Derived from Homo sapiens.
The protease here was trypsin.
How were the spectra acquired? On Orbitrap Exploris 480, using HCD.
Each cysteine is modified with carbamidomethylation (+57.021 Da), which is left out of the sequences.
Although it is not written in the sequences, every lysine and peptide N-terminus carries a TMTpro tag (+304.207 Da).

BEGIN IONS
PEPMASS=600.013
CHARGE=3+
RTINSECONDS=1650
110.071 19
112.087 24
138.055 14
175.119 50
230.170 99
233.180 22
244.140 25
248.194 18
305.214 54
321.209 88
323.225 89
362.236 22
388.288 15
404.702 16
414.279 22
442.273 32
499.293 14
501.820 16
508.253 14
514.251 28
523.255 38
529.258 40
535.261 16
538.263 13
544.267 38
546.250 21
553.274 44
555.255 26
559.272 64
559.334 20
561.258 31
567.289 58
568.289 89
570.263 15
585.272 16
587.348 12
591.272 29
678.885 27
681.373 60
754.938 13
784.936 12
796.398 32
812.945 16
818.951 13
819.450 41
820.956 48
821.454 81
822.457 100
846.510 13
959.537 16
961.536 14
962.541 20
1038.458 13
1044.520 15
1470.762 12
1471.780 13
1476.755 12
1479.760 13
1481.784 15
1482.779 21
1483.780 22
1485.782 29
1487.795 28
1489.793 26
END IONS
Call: HGAKDKDD - 90%
PTMs: only the fixed ones | Formula: C59[13C]21H131N15[15N]6O24 | Measured neutral mass: 1797.017 Da
Explained peaks: 681.373 y3 | 796.398 y4 | 678.885 y7^2+ | 442.273 b1 | 499.293 b2 | 501.820 b4^2+ | 559.334 b5^2+ | 414.279 a1 | 110.071 Imm-H | 305.214 cleaved tag